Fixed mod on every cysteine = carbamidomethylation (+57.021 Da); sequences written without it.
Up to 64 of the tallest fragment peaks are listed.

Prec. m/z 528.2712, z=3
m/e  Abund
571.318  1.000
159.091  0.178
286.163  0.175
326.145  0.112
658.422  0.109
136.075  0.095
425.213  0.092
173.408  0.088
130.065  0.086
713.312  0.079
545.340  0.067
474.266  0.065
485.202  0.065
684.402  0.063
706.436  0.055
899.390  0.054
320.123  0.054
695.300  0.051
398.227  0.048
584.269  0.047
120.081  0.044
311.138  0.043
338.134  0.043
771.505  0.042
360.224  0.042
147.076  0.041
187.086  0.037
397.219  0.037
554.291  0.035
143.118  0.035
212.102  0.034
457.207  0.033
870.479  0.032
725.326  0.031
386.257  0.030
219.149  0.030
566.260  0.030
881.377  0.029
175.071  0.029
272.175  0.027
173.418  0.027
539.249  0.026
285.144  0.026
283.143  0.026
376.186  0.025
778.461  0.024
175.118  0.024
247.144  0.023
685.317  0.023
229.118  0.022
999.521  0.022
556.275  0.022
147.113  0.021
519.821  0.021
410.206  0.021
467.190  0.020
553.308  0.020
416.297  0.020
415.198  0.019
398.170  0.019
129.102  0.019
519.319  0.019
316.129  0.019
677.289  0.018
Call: SSYFVEWIPNNVK, firm, 99%
Molecular formula: C75H107N17O21
Calculated monoisotopic mass: 1581.7827 Da
Share of listed intensity explained: 77%
Bond coverage: 10 of 12
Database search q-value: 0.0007
Neutral mass: 1581.792 Da
Order not shown by the fragments: N11-V12
Peak assignments: 147.113 (y1), 360.224 (y3), 474.266 (y4), 571.318 (y5), 286.163 (y5^2), 684.402 (y6), 870.479 (y7), 999.521 (y8), 175.071 (b2), 338.134 (b3), 485.202 (b4), 584.269 (b5), 713.312 (b6), 899.390 (b7), 129.102 (y1-18), 554.291 (y5-17), 320.123 (b3-18), 467.190 (b4-18), 566.260 (b5-18), 695.300 (b6-18), 881.377 (b7-18), 147.076 (a2), 457.207 (a4), 556.275 (a5), 685.317 (a6), 212.102 (int PN), 219.149 (int FV-28), 229.118 (int VE), 247.144 (int FV), 283.143 (int YF-28), 311.138 (int YF), 316.129 (int EW), 326.145 (int PNN), 376.186 (int FVE), 398.170 (int SYF), 410.206 (int YFV), 415.198 (int VEW), 425.213 (int PNNV), 539.249 (int YFVE), 120.081 (imm(F)), 136.075 (imm(Y)), 159.091 (imm(W))

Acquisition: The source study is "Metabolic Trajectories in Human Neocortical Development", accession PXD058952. Organism: Homo sapiens. Protein digestion was performed with trypsin. These are HCD spectra acquired on Orbitrap Fusion.